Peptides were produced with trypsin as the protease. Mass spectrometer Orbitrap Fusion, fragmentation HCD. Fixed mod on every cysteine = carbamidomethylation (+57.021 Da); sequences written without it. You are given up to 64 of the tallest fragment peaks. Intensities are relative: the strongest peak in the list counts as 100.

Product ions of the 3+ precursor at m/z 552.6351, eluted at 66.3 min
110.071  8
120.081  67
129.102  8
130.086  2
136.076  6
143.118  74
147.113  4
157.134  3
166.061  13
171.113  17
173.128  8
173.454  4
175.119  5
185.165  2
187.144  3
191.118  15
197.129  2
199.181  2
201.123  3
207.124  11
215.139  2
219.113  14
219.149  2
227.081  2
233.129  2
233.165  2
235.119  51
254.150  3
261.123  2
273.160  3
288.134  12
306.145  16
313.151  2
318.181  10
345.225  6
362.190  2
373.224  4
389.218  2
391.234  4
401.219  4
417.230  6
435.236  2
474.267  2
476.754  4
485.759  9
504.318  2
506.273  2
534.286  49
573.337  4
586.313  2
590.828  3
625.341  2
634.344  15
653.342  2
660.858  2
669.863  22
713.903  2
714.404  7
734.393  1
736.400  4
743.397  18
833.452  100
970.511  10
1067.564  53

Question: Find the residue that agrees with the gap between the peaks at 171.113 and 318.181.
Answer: The spacing comes out at 147.068. That corresponds to phenylalanine (F), residue mass 147.068.

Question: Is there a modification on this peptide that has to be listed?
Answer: No, none.

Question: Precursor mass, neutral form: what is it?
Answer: With 1.00728 as the proton mass, (m/z − 1.00728) × 3 = 1654.883 Da.

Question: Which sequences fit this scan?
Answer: GIFASIPHPYVEGLR (99%)

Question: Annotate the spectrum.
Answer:
- immonium H, 110.071
- immonium F, 120.081
- immonium Y, 136.076
- a2, 143.118
- b2, 171.113
- int. SI-CO, 173.128
- y1, 175.119
- int. FA-CO, 191.118
- int. SI, 201.123
- int. PH-CO, 207.124
- int. FA, 219.113
- int. PY-CO, 233.129
- int. PH, 235.119
- int. PY, 261.123
- int. FAS-H2O, 288.134
- int. FAS, 306.145
- b3, 318.181
- y3, 345.225
- b4, 389.218
- y7++, 417.230
- int. SIPH, 435.236
- y4, 474.267
- y8-H2O++, 476.754
- y8++, 485.759
- y9++, 534.286
- y5, 573.337
- y10++, 590.828
- y11-H2O++, 625.341
- y11++, 634.344
- y12-H2O++, 660.858
- y12++, 669.863
- y13-H2O++, 734.393
- y6, 736.400
- y13++, 743.397
- y7, 833.452
- y8, 970.511
- y9, 1067.564

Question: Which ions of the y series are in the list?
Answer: y1, y3, y4, y5, y6, y7, y8, y9, y10, y11, y12 and y13.